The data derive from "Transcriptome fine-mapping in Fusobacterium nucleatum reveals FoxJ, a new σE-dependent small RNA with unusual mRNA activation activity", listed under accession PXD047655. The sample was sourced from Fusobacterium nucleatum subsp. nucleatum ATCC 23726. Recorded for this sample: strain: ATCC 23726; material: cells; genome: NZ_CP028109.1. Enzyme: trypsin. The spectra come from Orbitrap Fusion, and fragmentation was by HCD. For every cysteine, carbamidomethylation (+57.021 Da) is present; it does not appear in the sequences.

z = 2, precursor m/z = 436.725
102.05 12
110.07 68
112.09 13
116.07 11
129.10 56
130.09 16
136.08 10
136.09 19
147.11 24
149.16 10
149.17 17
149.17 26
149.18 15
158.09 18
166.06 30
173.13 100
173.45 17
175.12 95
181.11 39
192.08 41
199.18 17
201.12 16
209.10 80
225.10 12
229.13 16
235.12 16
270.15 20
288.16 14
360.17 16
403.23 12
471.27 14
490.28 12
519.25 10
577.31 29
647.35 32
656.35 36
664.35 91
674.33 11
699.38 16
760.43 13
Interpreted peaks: [(175.12, "y_1"), (490.28, "y_4"), (577.31, "y_5"), (664.35, "y_6"), (209.10, "b_2"), (158.09, "y_1-NH3"), (229.13, "y_2-NH3"), (360.17, "y_3-NH3"), (181.11, "a_2"), (173.13, "SI-CO internal"), (201.12, "SI internal"), (225.10, "HS internal"), (270.15, "SSI-H2O internal"), (288.16, "SSI internal"), (110.07, "immonium H"), (112.09, "immonium R-NH3")]
Call: AHSSIMAR
How sure: 99%
PTMs: none; Molecular formula: C35H61N13O11S; Bond coverage: 4 of 7; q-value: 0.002; Organism: Fusobacterium nucleatum; Neutral mass: 871.435 Da; Termini: one end was not made by the enzyme; Stretches of unproven order: A1-H2, I5-A7